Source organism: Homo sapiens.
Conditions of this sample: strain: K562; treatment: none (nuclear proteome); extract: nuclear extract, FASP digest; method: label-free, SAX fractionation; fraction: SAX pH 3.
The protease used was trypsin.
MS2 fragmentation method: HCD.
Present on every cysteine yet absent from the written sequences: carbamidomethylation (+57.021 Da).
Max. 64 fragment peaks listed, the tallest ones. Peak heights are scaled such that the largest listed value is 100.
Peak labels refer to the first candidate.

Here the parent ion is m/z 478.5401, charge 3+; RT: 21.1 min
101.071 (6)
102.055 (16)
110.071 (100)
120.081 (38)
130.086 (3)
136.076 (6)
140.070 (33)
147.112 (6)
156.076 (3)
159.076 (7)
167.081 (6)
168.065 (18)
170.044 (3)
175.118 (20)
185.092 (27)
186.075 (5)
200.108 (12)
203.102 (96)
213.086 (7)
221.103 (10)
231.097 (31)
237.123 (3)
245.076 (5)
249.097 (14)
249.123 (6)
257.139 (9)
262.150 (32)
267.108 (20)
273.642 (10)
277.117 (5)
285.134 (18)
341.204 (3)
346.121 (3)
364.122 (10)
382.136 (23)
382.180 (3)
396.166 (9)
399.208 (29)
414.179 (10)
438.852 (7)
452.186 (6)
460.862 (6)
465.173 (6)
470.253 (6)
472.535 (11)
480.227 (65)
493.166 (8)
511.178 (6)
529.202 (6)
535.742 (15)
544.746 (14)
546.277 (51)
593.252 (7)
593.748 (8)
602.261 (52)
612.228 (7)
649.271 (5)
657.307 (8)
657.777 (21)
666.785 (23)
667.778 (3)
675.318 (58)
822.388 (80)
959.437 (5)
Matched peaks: 175.118 y1; 262.150 y2; 399.208 y3; 200.108 y3(2+); 546.277 y4; 273.642 y4(2+); 675.318 y5; 822.388 y6; 959.437 y7; 480.227 y7(2+); 544.746 y8(2+); 602.261 y9(2+); 666.785 y10(2+); 231.097 b2; 346.121 b3; 612.228 b5; 382.180 y3-NH3; 657.307 y5-H2O; 535.742 y8-H2O(2+); 593.252 y9-H2O(2+); 593.748 y9-NH3(2+); 657.777 y10-H2O(2+); 213.086 b2-H2O; 203.102 a2; 472.535 precursor-H2O(3+); 245.076 internal ED; 249.097 internal EH-H2O; 249.123 internal FE-CO; 257.139 internal HF-CO; 267.108 internal EH; 277.117 internal FE; 285.134 internal HF; 364.122 internal DEH-H2O; 382.136 internal DEH; 396.166 internal EHF-H2O; 414.179 internal EHF; 511.178 internal EDEH; 529.202 internal DEHF; 102.055 Imm-E; 110.071 Imm-H; 120.081 Imm-F
Leading candidate: TEDEHFEFHSR 99%
Molecular formula: C62H84N18O22
Explained intensity: 84%
Taxon: Homo sapiens